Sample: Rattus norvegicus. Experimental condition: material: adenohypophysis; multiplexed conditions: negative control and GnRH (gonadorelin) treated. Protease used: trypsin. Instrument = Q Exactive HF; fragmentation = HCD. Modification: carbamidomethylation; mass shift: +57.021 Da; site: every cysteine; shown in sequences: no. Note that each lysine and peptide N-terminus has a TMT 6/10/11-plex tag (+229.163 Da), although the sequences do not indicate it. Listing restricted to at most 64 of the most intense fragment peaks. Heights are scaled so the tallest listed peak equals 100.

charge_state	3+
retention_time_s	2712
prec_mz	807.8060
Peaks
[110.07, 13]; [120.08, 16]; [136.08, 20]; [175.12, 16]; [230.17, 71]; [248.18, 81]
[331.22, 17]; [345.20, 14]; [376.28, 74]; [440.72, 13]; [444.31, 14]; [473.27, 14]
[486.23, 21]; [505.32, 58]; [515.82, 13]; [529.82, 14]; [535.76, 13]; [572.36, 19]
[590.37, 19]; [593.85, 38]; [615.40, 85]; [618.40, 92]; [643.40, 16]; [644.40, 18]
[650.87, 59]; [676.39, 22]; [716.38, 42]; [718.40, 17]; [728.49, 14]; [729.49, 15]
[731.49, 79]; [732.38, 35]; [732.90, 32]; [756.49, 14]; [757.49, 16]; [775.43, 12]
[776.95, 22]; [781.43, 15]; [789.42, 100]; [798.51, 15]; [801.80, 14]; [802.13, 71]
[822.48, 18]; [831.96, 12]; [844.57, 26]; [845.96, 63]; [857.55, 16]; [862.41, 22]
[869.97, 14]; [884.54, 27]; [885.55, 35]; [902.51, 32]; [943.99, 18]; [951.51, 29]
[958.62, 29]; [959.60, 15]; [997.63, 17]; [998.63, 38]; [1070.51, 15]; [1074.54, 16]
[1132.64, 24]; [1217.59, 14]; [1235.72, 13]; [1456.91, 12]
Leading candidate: DKENLQNYNLLLEK (secure, 99%)
Chemical formula: C100[13C]12H184N23[15N]3O32
Explained intensity: 47%
Bond coverage: 11 of 13
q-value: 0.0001
Protein: SKI3 subunit of superkiller complex (Skic3, D3ZL50)
Location: 1312-1325
Taxon: Rattus norvegicus
Order not shown by the fragments: K2-N4
Fragment ions: 136.08: imm(Y); 230.17: tag ion; 345.20: b1; 376.28: y1; 473.27: b4^2; 505.32: y2; 529.82: b5^2; 593.85: b6^2; 618.40: y3; 650.87: b7^2; 731.49: y4; 789.42: b9^2; 801.80: prec-H2O^3; 802.13: prec-NH3^3; 844.57: y5; 845.96: b10^2; 902.51: b11^2; 958.62: y6; 1235.72: y8